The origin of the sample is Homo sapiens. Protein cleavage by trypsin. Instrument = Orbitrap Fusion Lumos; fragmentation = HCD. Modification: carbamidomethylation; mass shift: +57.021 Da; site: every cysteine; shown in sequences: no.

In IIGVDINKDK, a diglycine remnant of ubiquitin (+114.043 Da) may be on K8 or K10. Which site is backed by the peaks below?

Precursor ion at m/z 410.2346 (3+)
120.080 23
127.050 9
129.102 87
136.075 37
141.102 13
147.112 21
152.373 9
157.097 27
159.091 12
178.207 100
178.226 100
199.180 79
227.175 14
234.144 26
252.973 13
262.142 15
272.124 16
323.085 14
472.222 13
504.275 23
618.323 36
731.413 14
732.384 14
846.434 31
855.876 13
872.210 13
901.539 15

The answer is K8, corresponding to IIGVDINK(gg)DK. ion(s): y1 at 147.112 and y2 at 262.142 | fits: K8 | does not fit: K10.

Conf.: 99%
Marked peaks: y1-18 = 129.102, a2 = 199.180, y4 = 618.323, y6 = 846.434, y3 = 504.275, y1 = 147.112, GVD internal = 272.124, y2 = 262.142, b2 = 227.175, y5 = 731.413